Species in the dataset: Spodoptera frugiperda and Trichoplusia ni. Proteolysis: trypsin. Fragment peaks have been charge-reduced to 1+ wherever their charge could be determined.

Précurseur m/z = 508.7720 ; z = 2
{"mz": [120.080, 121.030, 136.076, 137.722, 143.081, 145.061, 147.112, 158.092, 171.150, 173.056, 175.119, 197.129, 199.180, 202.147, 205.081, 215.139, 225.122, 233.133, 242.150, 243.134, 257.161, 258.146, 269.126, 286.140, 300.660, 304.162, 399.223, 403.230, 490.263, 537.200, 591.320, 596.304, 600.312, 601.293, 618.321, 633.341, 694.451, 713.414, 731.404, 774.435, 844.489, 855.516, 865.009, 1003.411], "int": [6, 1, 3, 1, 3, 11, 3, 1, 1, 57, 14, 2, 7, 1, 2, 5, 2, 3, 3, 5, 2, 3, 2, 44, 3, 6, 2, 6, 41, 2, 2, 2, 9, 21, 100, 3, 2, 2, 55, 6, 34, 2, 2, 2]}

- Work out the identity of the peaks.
  175.12 (y1 +R) | 304.16 (y2 +E) | 403.23 (y3 +V) | 490.26 (y4 +S) | 618.32 (y5 +Q) | 731.40 (y6 +I) | 844.49 (y7 +L) | 173.06 (b1 +(carb)-E) | 286.14 (b2 +L) | 399.22 (b3 +I) | 158.09 (y1-17) | 600.31 (y5-18) | 601.29 (y5-17) | 300.66 (y5-18^2) | 596.30 (b5-18) | 145.06 (a1) | 258.15 (a2) | 242.15 (int IQ)

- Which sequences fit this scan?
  {"(carb)-ELIQSVER": 0.90}

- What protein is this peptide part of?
  Kinesin-like protein (LOC118266680, A0A9R0EI14, Spodoptera frugiperda), residues 770 to 777; number of other genes with the same peptide: 1.

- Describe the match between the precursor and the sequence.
  Compared with the calculated m/z (508.7722), the error amounts to -0.4 ppm.

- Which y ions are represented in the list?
  y1, y2, y3, y4, y5, y6 and y7.